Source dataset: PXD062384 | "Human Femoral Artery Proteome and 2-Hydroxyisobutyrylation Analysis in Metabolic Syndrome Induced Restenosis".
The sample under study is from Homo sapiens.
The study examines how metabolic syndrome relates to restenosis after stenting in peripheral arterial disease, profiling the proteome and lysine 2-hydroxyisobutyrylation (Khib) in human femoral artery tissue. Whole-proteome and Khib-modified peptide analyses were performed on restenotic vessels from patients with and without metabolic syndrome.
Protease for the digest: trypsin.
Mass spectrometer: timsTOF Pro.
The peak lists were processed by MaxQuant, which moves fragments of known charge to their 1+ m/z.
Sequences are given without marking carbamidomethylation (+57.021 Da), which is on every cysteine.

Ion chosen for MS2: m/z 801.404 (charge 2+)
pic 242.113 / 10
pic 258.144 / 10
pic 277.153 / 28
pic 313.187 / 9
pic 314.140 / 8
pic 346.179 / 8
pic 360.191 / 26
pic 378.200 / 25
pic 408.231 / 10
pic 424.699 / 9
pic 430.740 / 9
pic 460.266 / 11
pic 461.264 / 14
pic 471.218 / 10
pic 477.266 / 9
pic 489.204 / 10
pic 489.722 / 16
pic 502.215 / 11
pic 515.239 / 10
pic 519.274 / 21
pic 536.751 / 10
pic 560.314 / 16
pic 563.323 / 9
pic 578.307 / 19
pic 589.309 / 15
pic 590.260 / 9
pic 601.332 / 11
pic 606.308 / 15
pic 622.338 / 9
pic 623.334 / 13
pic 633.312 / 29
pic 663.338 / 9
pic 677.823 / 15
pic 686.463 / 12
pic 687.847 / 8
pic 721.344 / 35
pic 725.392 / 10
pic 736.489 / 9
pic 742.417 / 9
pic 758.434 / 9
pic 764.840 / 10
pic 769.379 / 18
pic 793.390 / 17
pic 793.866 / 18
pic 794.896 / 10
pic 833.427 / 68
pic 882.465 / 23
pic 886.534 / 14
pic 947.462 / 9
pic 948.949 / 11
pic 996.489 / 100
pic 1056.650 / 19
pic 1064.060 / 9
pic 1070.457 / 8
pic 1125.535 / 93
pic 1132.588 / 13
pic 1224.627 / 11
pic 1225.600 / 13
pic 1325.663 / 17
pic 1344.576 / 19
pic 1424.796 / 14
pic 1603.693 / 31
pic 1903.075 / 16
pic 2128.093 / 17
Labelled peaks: y9 (996.489), y10 (1125.535), y8 (833.427), y6 (633.312), b2 (277.153), b3-H2O (360.191), b3 (378.200), b7 (882.465), y5 (519.274), b6 (769.379), y12 (1325.663), b5 (606.308), y11 (1224.627), b4 (477.266), y12++ (663.338)
Shortlist:
* LYTVEYLSNMVGGR - 99%
Mods: none
Molecular formula: C71H112N18O22S
Theoretical neutral mass: 1600.7919 Da
Share of listed intensity explained: 44%
Cleavages seen: 8 of 13
Protein match: Bleomycin hydrolase (BLMH, Q13867)
Location: 283-296
Protein's organism: Homo sapiens
Residues whose order the peaks leave open: L1-Y2, M10-R14